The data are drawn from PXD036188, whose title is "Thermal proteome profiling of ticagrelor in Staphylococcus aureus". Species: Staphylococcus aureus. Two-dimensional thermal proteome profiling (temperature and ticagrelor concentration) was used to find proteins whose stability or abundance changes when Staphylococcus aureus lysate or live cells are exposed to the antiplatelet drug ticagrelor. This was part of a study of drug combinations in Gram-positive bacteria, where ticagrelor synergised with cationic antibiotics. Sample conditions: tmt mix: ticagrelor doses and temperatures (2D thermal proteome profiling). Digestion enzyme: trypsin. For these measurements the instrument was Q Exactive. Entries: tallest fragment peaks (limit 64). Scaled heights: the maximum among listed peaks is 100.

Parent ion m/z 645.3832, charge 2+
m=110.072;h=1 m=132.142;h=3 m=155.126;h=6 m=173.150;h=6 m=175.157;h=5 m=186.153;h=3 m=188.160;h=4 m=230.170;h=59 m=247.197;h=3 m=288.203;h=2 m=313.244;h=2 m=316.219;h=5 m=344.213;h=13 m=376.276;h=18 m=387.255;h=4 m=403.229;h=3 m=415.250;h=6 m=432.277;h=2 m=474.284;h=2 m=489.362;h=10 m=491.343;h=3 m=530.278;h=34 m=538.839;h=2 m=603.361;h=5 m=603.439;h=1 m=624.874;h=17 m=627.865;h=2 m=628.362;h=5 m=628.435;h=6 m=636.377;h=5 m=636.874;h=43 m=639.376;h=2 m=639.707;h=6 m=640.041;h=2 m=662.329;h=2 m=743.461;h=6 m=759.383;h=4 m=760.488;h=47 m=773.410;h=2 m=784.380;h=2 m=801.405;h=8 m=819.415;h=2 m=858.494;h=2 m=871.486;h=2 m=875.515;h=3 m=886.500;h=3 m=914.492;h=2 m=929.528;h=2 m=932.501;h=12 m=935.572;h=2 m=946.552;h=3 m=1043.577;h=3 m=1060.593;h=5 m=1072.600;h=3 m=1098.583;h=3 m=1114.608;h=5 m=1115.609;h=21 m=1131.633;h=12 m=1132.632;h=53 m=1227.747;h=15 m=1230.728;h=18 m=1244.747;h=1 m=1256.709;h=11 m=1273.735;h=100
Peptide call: (tmt)-NADDRLK(tmt)
How sure: near certain
Modified residues: a TMT 6/10/11-plex tag on the N-terminus and a TMT 6/10/11-plex tag on K7
Formula: C49[13C]8H98N14[15N]2O17
Calculated monoisotopic mass: 1288.7505 Da
Precursor error: +1.0 ppm
Share of listed intensity explained: 44%
Backbone bonds with an ion: 5 of 6
Order not shown by the fragments: D4-R5
Assignments:
230.17 cleaved tag
760.49 y4
636.87 parent-NH3²⁺
530.28 b3
376.28 y1
344.21 b1
489.36 y2
801.41 b5
628.44 y3-NH3
743.46 y4-NH3
415.25 b2
636.38 parent-H2O²⁺
316.22 a1
387.26 a2
875.52 y5
886.50 a6
946.55 y6
914.49 b6
784.38 b5-NH3
773.41 a5
858.49 y5-NH3
929.53 y6-NH3